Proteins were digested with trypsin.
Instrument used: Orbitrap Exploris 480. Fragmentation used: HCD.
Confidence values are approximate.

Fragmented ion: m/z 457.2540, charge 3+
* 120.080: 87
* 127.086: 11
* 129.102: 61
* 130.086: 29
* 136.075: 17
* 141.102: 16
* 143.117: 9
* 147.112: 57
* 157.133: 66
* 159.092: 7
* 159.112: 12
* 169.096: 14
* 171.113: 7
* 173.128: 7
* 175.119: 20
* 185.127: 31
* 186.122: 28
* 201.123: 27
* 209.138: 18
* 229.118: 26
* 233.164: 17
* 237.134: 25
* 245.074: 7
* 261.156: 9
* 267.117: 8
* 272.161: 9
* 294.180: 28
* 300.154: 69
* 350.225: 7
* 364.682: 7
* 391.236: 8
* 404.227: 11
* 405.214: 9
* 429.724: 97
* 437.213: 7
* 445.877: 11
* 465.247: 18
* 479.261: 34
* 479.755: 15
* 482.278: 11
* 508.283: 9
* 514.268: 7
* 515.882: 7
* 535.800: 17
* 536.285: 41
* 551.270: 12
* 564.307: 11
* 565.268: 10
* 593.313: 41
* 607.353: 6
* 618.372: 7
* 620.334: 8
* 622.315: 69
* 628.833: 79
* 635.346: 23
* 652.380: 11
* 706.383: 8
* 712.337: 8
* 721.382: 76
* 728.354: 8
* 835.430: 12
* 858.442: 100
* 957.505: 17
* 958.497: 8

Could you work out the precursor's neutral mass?
With 1.00728 as the proton mass, (m/z − 1.00728) × 3 = 1368.740 Da.

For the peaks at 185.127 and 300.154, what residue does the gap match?
Delta = 115.027; match: aspartate (D) (residue mass 115.027).

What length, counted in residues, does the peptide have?
12 residues in total.

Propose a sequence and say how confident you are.
#1 IADLVHVAEQFK (confidence 99%)

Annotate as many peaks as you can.
y1 147.112
y2 294.180
y5 622.315
y6 721.382
y7 858.442
y7²⁺ 429.724
y8 957.505
y8²⁺ 479.261
y9²⁺ 535.800
y10²⁺ 593.313
y11²⁺ 628.833
b2 185.127
b3 300.154
y1-H2O 129.102
y1-NH3 130.086
y3-H2O 404.227
y3-NH3 405.214
a2 157.133
a3 272.161
VA-CO internal 143.117
VA internal 171.113
DL-CO internal 201.123
VH-CO internal 209.138
DL internal 229.118
VH internal 237.134
HVAE internal 437.213
imm F 120.080

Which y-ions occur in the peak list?
y1, y2, y5, y6, y7, y8, y9, y10 and y11.